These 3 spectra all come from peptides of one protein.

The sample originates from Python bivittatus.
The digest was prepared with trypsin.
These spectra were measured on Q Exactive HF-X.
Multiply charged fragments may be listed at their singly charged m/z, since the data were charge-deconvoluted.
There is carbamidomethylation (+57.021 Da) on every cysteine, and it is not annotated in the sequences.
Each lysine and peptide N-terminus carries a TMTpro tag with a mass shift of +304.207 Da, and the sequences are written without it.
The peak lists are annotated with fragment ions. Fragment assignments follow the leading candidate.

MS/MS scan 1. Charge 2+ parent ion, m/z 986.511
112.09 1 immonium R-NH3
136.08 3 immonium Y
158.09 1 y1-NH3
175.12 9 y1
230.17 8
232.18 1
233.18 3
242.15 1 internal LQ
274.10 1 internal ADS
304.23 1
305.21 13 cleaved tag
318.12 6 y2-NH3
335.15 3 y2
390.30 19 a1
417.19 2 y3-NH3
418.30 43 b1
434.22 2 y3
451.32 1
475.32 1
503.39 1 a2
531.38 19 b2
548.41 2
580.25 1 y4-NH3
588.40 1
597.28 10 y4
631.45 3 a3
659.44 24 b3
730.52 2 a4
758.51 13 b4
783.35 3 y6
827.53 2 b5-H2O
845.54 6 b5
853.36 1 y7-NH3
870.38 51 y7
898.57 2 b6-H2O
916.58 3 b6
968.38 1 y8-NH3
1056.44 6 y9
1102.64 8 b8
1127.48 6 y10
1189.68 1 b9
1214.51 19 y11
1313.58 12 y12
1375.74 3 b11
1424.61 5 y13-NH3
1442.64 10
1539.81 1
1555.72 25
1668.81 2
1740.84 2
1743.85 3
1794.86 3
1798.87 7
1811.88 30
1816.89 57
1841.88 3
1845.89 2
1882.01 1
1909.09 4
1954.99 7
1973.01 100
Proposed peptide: ILQVSAADSGEYVCR
Reliability: 99%

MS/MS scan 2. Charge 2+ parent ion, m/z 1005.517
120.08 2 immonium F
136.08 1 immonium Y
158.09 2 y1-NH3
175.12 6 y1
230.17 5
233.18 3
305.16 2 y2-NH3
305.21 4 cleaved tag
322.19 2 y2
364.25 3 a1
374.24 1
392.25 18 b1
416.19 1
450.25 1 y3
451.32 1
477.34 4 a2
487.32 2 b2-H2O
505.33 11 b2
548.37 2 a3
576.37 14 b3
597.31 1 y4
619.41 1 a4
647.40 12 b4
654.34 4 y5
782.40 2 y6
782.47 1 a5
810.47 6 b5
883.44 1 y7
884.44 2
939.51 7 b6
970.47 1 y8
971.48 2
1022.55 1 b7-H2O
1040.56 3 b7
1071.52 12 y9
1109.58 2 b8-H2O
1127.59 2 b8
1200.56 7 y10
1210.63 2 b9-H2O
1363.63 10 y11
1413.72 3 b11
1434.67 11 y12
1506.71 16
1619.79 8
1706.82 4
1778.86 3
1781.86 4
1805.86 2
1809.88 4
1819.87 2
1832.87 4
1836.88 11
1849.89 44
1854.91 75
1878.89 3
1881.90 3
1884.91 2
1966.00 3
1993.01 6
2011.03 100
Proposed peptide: SIAAYETSTQGFQFR
Reliability: 99%

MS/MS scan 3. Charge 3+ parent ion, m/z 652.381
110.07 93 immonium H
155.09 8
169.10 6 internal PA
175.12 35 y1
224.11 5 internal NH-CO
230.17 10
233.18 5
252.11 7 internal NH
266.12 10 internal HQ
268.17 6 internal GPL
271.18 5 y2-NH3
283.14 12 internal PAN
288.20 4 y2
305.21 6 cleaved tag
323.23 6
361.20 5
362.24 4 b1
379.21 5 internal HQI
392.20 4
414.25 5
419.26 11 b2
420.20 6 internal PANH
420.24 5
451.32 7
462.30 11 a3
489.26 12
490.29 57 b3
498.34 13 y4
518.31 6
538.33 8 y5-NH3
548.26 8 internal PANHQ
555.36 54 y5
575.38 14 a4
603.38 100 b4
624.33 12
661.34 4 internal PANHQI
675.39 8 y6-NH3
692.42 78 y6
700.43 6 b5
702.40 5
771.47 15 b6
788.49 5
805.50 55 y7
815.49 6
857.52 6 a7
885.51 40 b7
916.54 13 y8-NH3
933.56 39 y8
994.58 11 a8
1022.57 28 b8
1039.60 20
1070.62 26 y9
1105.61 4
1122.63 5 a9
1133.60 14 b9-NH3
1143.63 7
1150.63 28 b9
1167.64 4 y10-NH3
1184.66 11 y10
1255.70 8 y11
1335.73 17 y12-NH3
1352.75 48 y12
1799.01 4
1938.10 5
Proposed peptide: GGALPANHQIHGPLLR
Reliability: 99%

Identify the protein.
Basement membrane-specific heparan sulfate proteoglycan core protein (HSPG2, A0A9F5JAX4).